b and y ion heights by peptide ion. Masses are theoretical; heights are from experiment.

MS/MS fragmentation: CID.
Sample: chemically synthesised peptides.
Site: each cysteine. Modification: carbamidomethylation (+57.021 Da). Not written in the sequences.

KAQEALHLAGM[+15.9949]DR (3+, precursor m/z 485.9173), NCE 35
* 389.714 (100) b7++
* 664.325 (97) y12++
* 565.240 (92) y5+
* 464.737 (88) y8++
* 446.256 (54) b8++
* 678.324 (52) y6+
* 641.316 (49) b12++
* 641.362 (49) b6+
* 494.203 (29) y4+
* 628.806 (19) y11++
* 408.195 (19) y7++
* 778.421 (17) b7+
* 500.256 (9) y9++
* 175.119 (7) y1+
* 457.241 (7) b4+
* 339.666 (6) y6++
* 528.278 (4) b5+
* 815.383 (4) y7+
* 510.285 (3) b10++
* 583.803 (3) b11++
* 200.139 (3) b2+
* 290.146 (2) y2+
* 328.198 (2) b3+
* 999.504 (1) y9+
* 481.775 (1) b9++
* 219.094 (1) y3++
* 891.505 (1) b8+
* 928.467 (1) y8+
* 247.605 (1) y4++
* 283.124 (1) y5++
* 1128.547 (1) y10+
* 229.124 (1) b4++
* 321.184 (1) b6++
* 962.542 (1) b9+

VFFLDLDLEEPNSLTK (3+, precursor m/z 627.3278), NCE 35
* 817.420 (100) y14++
* 659.372 (16) y6+
* 735.408 (10) b6+
* 247.144 (10) b2+
* 850.435 (10) b7+
* 743.885 (9) y13++
* 788.415 (9) y7+
* 890.954 (8) y15++
* 917.457 (5) y8+
* 963.519 (5) b8+
* 394.213 (4) b3+
* 507.297 (4) b4+
* 1092.561 (3) b9+
* 330.190 (3) y6++
* 687.343 (3) y12++
* 573.288 (2) y10++
* 459.232 (2) y8++
* 515.774 (2) y9++
* 1221.604 (2) b10+
* 248.160 (1) y2+
* 562.320 (1) y5+
* 1145.568 (1) y10+
* 1030.542 (1) y9+
* 448.277 (1) y4+
* 361.245 (1) y3+
* 622.324 (1) b5+
* 1258.652 (1) y11+
* 629.830 (1) y11++
* 1519.731 (1) b13+
* 1373.679 (1) y12+

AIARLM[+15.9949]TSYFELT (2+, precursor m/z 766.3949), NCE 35
* 650.324 (100) b11++
* 706.866 (94) b12++
* 1299.640 (20) b11+
* 1023.529 (19) b9+
* 1170.598 (12) b10+
* 672.324 (11) y5+
* 672.386 (11) b6+
* 860.404 (9) y7+
* 860.466 (9) b8+
* 585.802 (4) b10++
* 509.261 (4) y4+
* 773.434 (3) b7+
* 674.334 (3) y11++
* 362.192 (2) y3+
* 412.267 (2) b4+
* 525.351 (2) b5+
* 233.150 (1) y2+
* 730.876 (1) y12++
* 1120.523 (1) y9+
* 512.268 (1) b9++
* 1007.439 (1) y8+
* 1347.661 (1) y11+
* 759.356 (1) y6+
* 1412.724 (1) b12+
* 1276.624 (1) y10+
* 638.816 (1) y10++
* 256.166 (1) b3+
* 387.221 (1) b7++
* 430.737 (1) b8++

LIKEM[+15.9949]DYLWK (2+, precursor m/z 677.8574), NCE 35
* 564.773 (100) y8++
* 609.340 (33) y4+
* 1000.444 (28) y7+
* 746.375 (26) b6+
* 1128.539 (19) y8+
* 1022.523 (10) b8+
* 621.315 (10) y9++
* 1208.602 (9) b9+
* 871.402 (9) y6+
* 333.192 (9) y2+
* 484.313 (7) b4+
* 446.276 (4) y3+
* 724.366 (4) y5+
* 909.439 (3) b7+
* 631.348 (2) b5+
* 316.178 (1) b5++
* 227.175 (1) b2+
* 604.805 (1) b9++
* 355.270 (1) b3+
* 511.765 (1) b8++
* 500.726 (1) y7++
* 455.223 (1) b7++
* 373.691 (1) b6++

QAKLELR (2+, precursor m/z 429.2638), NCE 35
* 288.203 (100) y2+
* 570.325 (44) b5+
* 365.235 (25) y6++
* 417.246 (25) y3+
* 329.716 (24) y5++
* 175.119 (20) y1+
* 530.330 (18) y4+
* 683.409 (14) b6+
* 658.425 (13) y5+
* 342.208 (10) b6++
* 729.462 (9) y6+
* 285.666 (9) b5++
* 200.103 (4) b2+
* 328.198 (4) b3+
* 441.282 (3) b4+
* 221.145 (1) b4++

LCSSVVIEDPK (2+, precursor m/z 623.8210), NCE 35
* 973.520 (100) y9+
* 700.388 (45) y6+
* 1003.477 (43) b9+
* 601.319 (35) y5+
* 244.166 (27) y2+
* 274.122 (27) b2+
* 886.488 (18) y8+
* 799.456 (15) y7+
* 547.254 (14) b5+
* 567.279 (13) y10++
* 488.235 (13) y4+
* 646.323 (9) b6+
* 888.450 (9) b8+
* 359.193 (7) y3+
* 361.154 (6) b3+
* 759.407 (6) b7+
* 487.264 (3) y9++
* 448.186 (3) b4+
* 1100.529 (2) b10+
* 1133.551 (1) y10+
* 400.232 (1) y7++

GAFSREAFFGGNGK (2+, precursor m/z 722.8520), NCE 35
* 1013.484 (100) b9+
* 866.416 (100) b8+
* 579.289 (55) y6+
* 432.220 (44) y5+
* 1070.505 (42) b10+
* 1241.570 (38) b12+
* 648.310 (31) b6+
* 658.823 (29) y12++
* 1298.591 (29) b13+
* 1127.527 (26) b11+
* 1316.638 (23) y12+
* 694.341 (22) y13++
* 649.799 (20) b13++
* 519.267 (20) b5+
* 797.394 (18) y8+
* 926.437 (17) y9+
* 585.289 (16) y11++
* 375.199 (14) y4+
* 1169.570 (7) y11+
* 318.177 (7) y3+
* 1082.538 (6) y10+
* 726.357 (5) y7+
* 564.267 (4) b11++
* 621.289 (4) b12++
* 276.134 (3) b3+
* 363.166 (3) b4+
* 719.347 (3) b7+
* 399.201 (3) y8++
* 360.177 (2) b7++
* 507.246 (2) b9++
* 204.134 (1) y2+
* 1387.675 (1) y13+

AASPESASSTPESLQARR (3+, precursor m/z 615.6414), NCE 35
* 808.405 (100) y15++
* 851.921 (42) y16++
* 695.358 (31) y13++
* 651.842 (16) y12++
* 759.879 (12) y14++
* 230.114 (7) b3+
* 529.291 (3) y9++
* 572.807 (3) y10++
* 543.241 (2) b6+
* 478.767 (2) y8++
* 456.209 (2) b5+
* 365.720 (2) y6++
* 616.323 (1) y11++
* 701.310 (1) b8+
* 887.440 (1) y17++
* 530.316 (1) y4+
* 788.342 (1) b9+
* 889.390 (1) b10+
* 331.220 (1) y2+
* 1057.575 (1) y9+
* 1115.485 (1) b12+
* 956.527 (1) y8+
* 643.400 (1) y5+
* 730.432 (1) y6+
* 402.257 (1) y3+
* 327.166 (1) b4+
* 859.474 (1) y7+
* 322.204 (1) y5++

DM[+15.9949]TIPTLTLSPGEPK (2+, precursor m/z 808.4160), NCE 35
* 1139.631 (100) y11+
* 477.201 (12) b4+
* 527.282 (9) y5+
* 614.314 (8) y6+
* 828.446 (8) y8+
* 364.117 (5) b3+
* 364.203 (5) y7++
* 1372.667 (4) b13+
* 1089.550 (4) b10+
* 788.386 (4) b7+
* 263.070 (3) b2+
* 1002.518 (3) b9+
* 727.398 (3) y7+
* 1353.762 (2) y13+
* 941.530 (2) y9+
* 1252.715 (2) y12+
* 244.166 (1) y2+
* 889.434 (1) b8+
* 570.319 (1) y11++
* 626.861 (1) y12++
* 1042.578 (1) y10+
* 675.302 (1) b6+
* 677.385 (1) y13++
* 1243.624 (1) b12+
* 373.208 (1) y3+
* 430.230 (1) y4+
* 574.254 (1) b5+
* 1469.719 (1) b14+
* 1186.602 (1) b11+
* 471.269 (1) y9++

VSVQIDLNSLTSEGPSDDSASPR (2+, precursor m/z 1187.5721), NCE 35
* 988.433 (100) y10+
* 1305.555 (54) y13+
* 1204.508 (48) y12+
* 931.412 (36) y9+
* 1117.476 (25) y11+
* 1619.714 (24) y16+
* 1505.671 (24) y15+
* 1847.825 (17) y18+
* 1418.639 (15) y14+
* 1386.711 (15) b13+
* 1170.636 (11) b11+
* 1732.798 (10) y17+
* 1443.733 (10) b14+
* 1069.589 (9) b10+
* 632.300 (7) y6+
* 517.273 (7) y5+
* 956.505 (5) b9+
* 642.346 (5) b6+
* 1094.522 (5) y21++
* 1960.909 (5) y19+
* 869.473 (5) b8+
* 747.327 (5) y7+
* 1857.871 (5) b18+
* 755.430 (4) b7+
* 1044.988 (4) y20++
* 1742.844 (4) b17+
* 359.204 (2) y3+
* 834.359 (2) y8+
* 1257.668 (2) b12+
* 527.319 (2) b5+
* 810.361 (2) y16++
* 430.241 (2) y4+
* 1627.817 (2) b16+
* 866.903 (1) y17++
* 1944.903 (1) b19+
* 709.823 (1) y14++
* 414.235 (1) b4+
* 753.339 (1) y15++
* 1540.785 (1) b15+
* 653.281 (1) y13++
* 980.958 (1) y19++

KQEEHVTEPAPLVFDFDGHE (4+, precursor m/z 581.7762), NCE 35
* 729.883 (100) b13++
* 680.349 (76) b12++
* 680.662 (76) b18+++
* 486.924 (46) b13+++
* 866.332 (26) y7+
* 433.669 (24) y7++
* 719.263 (22) y6+
* 603.953 (17) y16+++
* 604.236 (17) y5+
* 535.947 (15) b14+++
* 416.207 (13) b11+++
* 483.204 (10) y8++
* 453.902 (9) b12+++
* 860.931 (9) b15++
* 623.312 (8) b16+++
* 623.791 (8) y11++
* 623.807 (8) b11++
* 726.348 (7) b19+++
* 575.280 (7) b10++
* 457.168 (7) y4+
* 965.400 (4) y8+
* 661.655 (4) b17+++
* 803.417 (4) b14++
* 732.668 (3) y19+++
* 342.141 (3) y3+
* 588.272 (3) y10++
* 751.373 (2) b6+
* 539.746 (2) y9++
* 539.762 (2) b9++
* 491.235 (2) b8++
* 360.135 (1) y6++
* 360.177 (1) b9+++
* 689.981 (1) y18+++
* 302.622 (1) y5++
* 652.305 (1) b5+
* 672.317 (1) y12++
* 515.246 (1) b4+
* 284.812 (1) b7+++
* 285.119 (1) y2+
* 574.290 (1) b15+++
* 981.464 (1) b8+
* 836.896 (1) y15++
* 376.190 (1) b6++
* 426.714 (1) b7++
* 383.856 (1) b10+++
* 1078.484 (1) y9+
* 1078.516 (1) b9+
* 787.362 (1) y14++
* 386.203 (1) b3+
* 1034.468 (1) y18++
* 852.421 (1) b7+
* 1175.537 (1) y10+
* 326.656 (1) b5++
* 934.465 (1) b16++
* 258.127 (1) b4++
* 251.129 (1) b6+++
* 229.088 (1) y4++
* 218.106 (1) b5+++
* 1149.553 (1) b10+
* 257.161 (1) b2+
* 969.947 (1) y17++
* 905.426 (1) y16++
* 1098.498 (1) y19++